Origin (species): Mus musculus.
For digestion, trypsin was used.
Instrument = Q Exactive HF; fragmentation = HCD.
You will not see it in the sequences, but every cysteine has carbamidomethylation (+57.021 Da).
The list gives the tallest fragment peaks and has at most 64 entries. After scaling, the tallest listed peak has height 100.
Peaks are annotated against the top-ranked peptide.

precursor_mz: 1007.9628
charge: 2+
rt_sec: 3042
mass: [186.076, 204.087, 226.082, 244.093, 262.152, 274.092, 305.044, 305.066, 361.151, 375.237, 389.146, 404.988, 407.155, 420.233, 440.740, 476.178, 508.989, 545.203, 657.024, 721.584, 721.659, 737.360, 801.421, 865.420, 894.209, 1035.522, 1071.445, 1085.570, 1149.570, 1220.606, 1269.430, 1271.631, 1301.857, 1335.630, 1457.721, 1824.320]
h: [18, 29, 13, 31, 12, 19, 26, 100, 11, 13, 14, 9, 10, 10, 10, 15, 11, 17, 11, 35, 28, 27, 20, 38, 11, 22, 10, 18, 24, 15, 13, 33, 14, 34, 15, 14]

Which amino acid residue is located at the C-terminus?
Arginine, i.e. R.

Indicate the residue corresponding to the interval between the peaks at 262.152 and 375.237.
The distance between the peaks is 113.085, which fits the residue mass of leucine or isoleucine (L/I), 113.084.

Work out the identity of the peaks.
m/z 262.152: y_2+ +SR
m/z 375.237: y_3+ +L
m/z 737.360: y_6+ +SQM[Oxidation]
m/z 865.420: y_7+ +Q
m/z 1035.522: y_9+ +GI
m/z 1149.570: y_10+ +N
m/z 1220.606: y_11+ +A
m/z 1335.630: y_12+ +D
m/z 244.093: b_2+ +EN
m/z 407.155: b_3+ +Y
m/z 801.421: y_7-CH4SO+
m/z 1085.570: y_10-CH4SO+
m/z 1271.631: y_12-CH4SO+
m/z 226.082: b_2-H2O+
m/z 389.146: b_3-H2O+
m/z 476.178: b_4-H2O+

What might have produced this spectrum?
ENYSSVDANGIQSQM[Oxidation]LSR
Confidence in the match: 99%
Next best: none

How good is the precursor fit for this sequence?
Compared with the calculated m/z (1007.9604), the error amounts to +2.4 ppm.

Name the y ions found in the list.
y2, y3, y6, y7, y9, y10, y11 and y12.

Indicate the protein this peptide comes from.
Cochlin (Coch, Q62507), residues 101 to 118.